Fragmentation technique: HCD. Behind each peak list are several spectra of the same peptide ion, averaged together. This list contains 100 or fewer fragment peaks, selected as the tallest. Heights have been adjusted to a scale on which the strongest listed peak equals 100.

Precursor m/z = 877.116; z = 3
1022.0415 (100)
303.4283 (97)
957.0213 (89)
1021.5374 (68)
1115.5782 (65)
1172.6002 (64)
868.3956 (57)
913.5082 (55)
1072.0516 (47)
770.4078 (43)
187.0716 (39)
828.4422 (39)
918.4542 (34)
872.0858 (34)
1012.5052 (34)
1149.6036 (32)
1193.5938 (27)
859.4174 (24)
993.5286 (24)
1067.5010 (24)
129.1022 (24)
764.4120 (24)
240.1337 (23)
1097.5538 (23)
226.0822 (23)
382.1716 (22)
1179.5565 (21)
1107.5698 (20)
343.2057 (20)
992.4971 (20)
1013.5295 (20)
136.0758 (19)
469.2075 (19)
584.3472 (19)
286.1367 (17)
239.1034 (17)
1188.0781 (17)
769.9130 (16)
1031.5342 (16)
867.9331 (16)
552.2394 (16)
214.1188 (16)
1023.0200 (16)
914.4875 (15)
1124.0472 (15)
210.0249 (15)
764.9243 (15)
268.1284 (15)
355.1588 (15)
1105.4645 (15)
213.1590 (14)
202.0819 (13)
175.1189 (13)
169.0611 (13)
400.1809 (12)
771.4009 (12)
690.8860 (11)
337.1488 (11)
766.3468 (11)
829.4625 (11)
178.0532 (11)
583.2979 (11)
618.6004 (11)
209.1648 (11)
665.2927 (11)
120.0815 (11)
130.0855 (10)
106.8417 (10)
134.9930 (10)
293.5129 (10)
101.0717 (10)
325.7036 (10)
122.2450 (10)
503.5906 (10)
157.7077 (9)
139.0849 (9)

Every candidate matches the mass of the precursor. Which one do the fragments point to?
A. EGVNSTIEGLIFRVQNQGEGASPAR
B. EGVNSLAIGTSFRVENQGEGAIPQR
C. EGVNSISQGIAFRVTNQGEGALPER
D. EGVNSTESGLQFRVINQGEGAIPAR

Option D, EGVNSTESGLQFRVINQGEGAIPAR. Count the b and y ions that match: 9 for A, 9 for B, 10 for C and 17 for D.

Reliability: almost certain, 99%
Peak identities:
175.1189 → y_1
343.2057 → y_3
584.3472 → y_6
770.4078 → y_8
1012.5052 → y_10
690.8860 → y_13^2
764.4120 → y_14^2
828.4422 → y_15^2
913.5082 → y_17^2
957.0213 → y_18^2
1021.5374 → y_19^2
1072.0516 → y_20^2
1115.5782 → y_21^2
1172.6002 → y_22^2
187.0716 → b_2
286.1367 → b_3
400.1809 → b_4
1107.5698 → y_11-18
169.0611 → b_2-18
268.1284 → b_3-18
382.1716 → b_4-18
469.2075 → b_5-18
202.0819 → NS internal
213.1590 → VI internal
214.1188 → VN internal
101.0717 → immonium Q
120.0815 → immonium F
764.9243 → y_14^2 M+1
771.4009 → y_8 M+1
1022.0415 → y_19^2 M+1